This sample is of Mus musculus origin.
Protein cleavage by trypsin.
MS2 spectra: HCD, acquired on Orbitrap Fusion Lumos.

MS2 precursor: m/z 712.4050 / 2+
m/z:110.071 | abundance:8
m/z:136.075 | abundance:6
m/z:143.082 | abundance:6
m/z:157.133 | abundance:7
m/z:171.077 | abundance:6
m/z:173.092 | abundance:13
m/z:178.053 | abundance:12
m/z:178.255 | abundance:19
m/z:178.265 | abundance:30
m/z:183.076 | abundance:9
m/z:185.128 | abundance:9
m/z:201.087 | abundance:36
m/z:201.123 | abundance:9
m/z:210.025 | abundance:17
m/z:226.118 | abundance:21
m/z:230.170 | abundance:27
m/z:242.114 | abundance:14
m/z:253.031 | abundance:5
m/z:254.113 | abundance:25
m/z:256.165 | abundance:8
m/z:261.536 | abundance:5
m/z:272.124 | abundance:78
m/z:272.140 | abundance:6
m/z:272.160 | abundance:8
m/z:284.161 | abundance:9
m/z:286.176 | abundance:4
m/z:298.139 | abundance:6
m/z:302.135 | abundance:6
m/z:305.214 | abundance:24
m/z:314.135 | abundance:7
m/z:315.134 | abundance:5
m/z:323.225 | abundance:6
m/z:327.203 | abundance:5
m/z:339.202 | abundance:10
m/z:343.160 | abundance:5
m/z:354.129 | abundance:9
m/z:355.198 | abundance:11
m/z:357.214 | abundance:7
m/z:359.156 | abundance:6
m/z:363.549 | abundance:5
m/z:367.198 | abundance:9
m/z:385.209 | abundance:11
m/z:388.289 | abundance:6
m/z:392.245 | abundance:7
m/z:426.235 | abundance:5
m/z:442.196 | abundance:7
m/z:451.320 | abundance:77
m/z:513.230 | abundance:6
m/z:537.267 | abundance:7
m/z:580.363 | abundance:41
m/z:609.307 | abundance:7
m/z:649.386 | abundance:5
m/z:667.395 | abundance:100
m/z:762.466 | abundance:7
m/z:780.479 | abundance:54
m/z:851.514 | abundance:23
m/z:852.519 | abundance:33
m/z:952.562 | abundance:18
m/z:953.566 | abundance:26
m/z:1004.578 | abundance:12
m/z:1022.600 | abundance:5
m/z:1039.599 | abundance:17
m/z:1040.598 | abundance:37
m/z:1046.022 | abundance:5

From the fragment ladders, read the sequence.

With m/z 712.4050 and charge 2+, the precursor has a neutral mass of 1422.795 Da.

y ladder (C-terminus first), start = water + proton (19.018):
y1 451.320: +432.302 = K(+304.21)
y2 580.363: +129.043 = E
y3 667.395: +87.032 = S
y4 780.479: +113.084 = L/I
y5 851.514: +71.035 = A
y6 952.562: +101.048 = T
y7 1039.599: +87.037 = S
Intact peptide (MH+) less the final y ion: 384.20 = a gap, left open

Start at 1.007 (a proton) and follow the b series from the N-terminus:
b2 201.087: +200.080 = maybe A + E; order not shown
b3 272.124: +71.037 = A
b4 385.209: +113.085 = L/I

Together the steps give (200.080 Da)ALSTALSEK[TMTpro], with each open stretch written as its mass. Leu and Ile weigh the same, so both are written L.

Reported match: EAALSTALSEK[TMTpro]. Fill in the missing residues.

The gap of 200.080 is EA, calculated 200.080.
Peptide mass: 1422.789 Da (calculated).

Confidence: confident, 99%
What each peak is:
m/z 143.08: int(AA)
m/z 157.13: int(AL-CO)
m/z 173.09: a2
m/z 183.08: b2-H2O
m/z 185.13: int(AL)
m/z 201.09: b2
m/z 201.12: int(LS)
m/z 254.11: b3-H2O
m/z 256.17: int(AAL)
m/z 272.12: b3
m/z 272.16: int(ALS)
m/z 286.18: int(TAL)
m/z 305.21: whole tag
m/z 357.21: a4
m/z 367.20: b4-H2O
m/z 385.21: b4
m/z 451.32: y1
m/z 580.36: y2
m/z 649.39: y3-H2O
m/z 667.40: y3
m/z 762.47: y4-H2O
m/z 780.48: y4
m/z 851.51: y5
m/z 952.56: y6
m/z 1039.60: y7